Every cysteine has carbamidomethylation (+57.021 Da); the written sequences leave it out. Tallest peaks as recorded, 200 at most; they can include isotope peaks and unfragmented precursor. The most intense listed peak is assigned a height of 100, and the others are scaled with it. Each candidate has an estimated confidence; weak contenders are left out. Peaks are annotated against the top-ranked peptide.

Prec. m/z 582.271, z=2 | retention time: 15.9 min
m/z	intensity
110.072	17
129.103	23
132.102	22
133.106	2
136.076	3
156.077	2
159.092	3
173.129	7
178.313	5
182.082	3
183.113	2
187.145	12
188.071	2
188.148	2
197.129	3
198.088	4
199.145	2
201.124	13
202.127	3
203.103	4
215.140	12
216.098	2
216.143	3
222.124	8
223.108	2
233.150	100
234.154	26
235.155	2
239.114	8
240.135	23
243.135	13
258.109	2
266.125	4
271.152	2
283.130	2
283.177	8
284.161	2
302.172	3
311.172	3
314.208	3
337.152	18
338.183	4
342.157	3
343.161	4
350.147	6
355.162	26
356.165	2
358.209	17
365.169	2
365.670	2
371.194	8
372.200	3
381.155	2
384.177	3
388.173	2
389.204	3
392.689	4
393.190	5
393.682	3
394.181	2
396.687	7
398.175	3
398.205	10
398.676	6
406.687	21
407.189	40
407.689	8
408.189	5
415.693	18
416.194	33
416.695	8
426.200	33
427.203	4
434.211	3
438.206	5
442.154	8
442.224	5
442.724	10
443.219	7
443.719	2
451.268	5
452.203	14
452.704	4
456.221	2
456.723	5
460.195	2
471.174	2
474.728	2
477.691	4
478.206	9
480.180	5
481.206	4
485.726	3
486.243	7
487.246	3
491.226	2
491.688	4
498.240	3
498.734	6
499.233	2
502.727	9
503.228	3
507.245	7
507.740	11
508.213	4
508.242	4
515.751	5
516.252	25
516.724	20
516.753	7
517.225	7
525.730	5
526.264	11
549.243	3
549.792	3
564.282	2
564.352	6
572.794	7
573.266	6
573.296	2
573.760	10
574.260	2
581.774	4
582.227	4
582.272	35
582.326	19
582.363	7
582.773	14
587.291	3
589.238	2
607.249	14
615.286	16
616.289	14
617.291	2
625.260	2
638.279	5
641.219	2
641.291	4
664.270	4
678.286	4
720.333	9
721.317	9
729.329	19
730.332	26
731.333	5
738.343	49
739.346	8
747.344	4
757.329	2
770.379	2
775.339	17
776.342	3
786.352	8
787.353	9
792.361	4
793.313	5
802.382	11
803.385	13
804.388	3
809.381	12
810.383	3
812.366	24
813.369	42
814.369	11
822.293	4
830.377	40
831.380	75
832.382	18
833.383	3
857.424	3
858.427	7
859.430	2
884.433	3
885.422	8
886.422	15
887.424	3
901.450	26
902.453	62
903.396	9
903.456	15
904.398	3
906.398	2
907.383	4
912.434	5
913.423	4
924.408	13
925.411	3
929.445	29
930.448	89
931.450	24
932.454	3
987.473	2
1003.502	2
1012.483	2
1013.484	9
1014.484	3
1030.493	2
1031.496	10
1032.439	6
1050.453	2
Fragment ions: 132.102: y1 +L, 389.204: y3 +QE, 526.264: y4 +H, 641.291: y5 +D, 738.343: y6 +P, 809.381: y7 +A, 924.408: y8 +D, 240.135: b2 +(-17.03)-QK, 355.162: b3 +D, 426.200: b4 +A, 638.279: b6 +PD, 775.339: b7 +H, 388.173: b7++, 903.396: b8 +Q, 452.203: b8++, 1032.439: b9 +E, 516.724: b9++, 243.135: y2-H2O, 371.194: y3-H2O, 720.333: y6-H2O, 721.317: y6-NH3, 792.361: y7-NH3, 906.398: y8-H2O, 907.383: y8-NH3, 222.124: b2-H2O, 223.108: b2-NH3, 337.152: b3-H2O, 757.329: b7-H2O, 508.213: b9-NH3++, 398.205: a4, 747.344: a7, 573.266: p-H2O++, 573.760: p-NH3++, 582.272: p++, 350.147: internal-PDH, 381.155: internal-DHQ, 478.206: internal-PDHQ, 607.249: internal-PDHQE, 110.072: Imm-H, 133.106: y1 M+1, 356.165: b3 M+1, 372.200: y3-H2O M+1, 427.203: b4 M+1, 452.704: b8++ M+1, 517.225: b9++ M+1, 574.260: p-NH3++ M+1, 582.773: p++ M+1, 739.346: y6 M+1, 776.342: b7 M+1, 810.383: y7 M+1, 904.398: b8 M+1, 925.411: y8 M+1
Call: (-17.03)-QKDAPDHQEL (confidence 0.99)
Formula: C49H74N14O19
Calculated monoisotopic mass: 1162.5255 Da
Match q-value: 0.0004
Protein's organism: Homo sapiens
Precursor neutral mass: 1162.527 Da

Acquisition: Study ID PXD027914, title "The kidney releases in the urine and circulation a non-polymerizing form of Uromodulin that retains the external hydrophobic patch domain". The material is from Homo sapiens. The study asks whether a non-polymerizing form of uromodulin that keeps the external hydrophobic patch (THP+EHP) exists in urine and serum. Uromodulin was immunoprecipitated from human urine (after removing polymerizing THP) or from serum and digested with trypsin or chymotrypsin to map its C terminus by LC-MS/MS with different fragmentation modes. Sample conditions: method: Orbitrap Fusion Lumos, chymotrypsin digest, EThcD. Digest: chymotrypsin. Tandem mass spectra were obtained by HCD.